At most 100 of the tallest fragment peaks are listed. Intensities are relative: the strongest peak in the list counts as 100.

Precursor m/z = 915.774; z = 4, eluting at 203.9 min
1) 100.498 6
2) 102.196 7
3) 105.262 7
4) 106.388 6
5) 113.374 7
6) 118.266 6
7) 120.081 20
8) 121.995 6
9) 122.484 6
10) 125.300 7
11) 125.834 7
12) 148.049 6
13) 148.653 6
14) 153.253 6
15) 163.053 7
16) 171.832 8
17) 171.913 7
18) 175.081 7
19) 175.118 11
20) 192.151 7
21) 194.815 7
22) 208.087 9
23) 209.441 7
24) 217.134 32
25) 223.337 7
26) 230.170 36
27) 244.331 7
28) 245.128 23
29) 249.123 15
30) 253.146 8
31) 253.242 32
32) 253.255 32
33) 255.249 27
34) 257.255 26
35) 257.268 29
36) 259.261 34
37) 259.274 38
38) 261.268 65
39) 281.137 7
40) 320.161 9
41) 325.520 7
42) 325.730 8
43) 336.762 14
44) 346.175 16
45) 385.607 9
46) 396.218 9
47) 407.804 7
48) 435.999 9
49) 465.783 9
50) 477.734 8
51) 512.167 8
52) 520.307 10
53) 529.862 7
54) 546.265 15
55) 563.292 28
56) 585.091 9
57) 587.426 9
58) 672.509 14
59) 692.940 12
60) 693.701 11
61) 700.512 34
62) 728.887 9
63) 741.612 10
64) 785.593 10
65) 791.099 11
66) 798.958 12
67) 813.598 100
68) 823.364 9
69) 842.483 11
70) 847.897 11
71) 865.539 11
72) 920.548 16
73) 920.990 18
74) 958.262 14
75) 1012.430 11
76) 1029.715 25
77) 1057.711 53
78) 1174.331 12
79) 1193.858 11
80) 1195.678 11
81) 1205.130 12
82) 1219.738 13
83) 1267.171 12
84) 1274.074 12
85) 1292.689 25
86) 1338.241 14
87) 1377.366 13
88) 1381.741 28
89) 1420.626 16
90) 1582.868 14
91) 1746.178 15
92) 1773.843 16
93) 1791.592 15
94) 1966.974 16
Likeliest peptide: [TMT6plex]-K[TMT6plex]LLPFPFTFALSGMASLANFQK[TMT6plex]PQYR
ID confidence: probable
Mods: a TMT 6/10/11-plex tag on the N-terminus, a TMT 6/10/11-plex tag on K1 and a TMT 6/10/11-plex tag on K22
Elemental formula: C166[13C]12H274N37[15N]3O40S
Theoretical neutral mass: 3659.0670 Da
Explained intensity: 31%
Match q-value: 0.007
From protein: Mitochondrial import receptor subunit TOM40 (MGAL_10B074369, A0A8B6EVJ7)
Taxon: Mytilus galloprovincialis
Order not fixed by the main ion series: P4-F5, P6-N19, F20-Q21, P23-Y25
Labelled peaks: 813.60 -> b3; 1057.71 -> b5; 230.17 -> intact tag; 700.51 -> b2; 563.29 -> y4; 1292.69 -> y8-NH3; 1029.72 -> a5; 120.08 -> Imm-F; 920.55 -> y5; 346.18 -> int PFT; 546.27 -> y4-NH3; 672.51 -> a2; 692.94 -> b8-H2O(2+); 175.12 -> y1; 1195.68 -> y7; 785.59 -> a3; 587.43 -> b1; 320.16 -> int TFA

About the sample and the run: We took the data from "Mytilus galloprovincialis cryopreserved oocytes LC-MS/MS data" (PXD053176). The sample is from Mytilus galloprovincialis. Conditions of this sample: material: oocytes; multiplexed conditions: seawater control, DMSO 1.5 M, ethylene glycol 1.5 M, each cryoprotectant with flash freezing or monitored slow freezing; fraction: 8. Peptides were produced with trypsin as the protease. Acquisition instrument: LTQ Orbitrap Elite.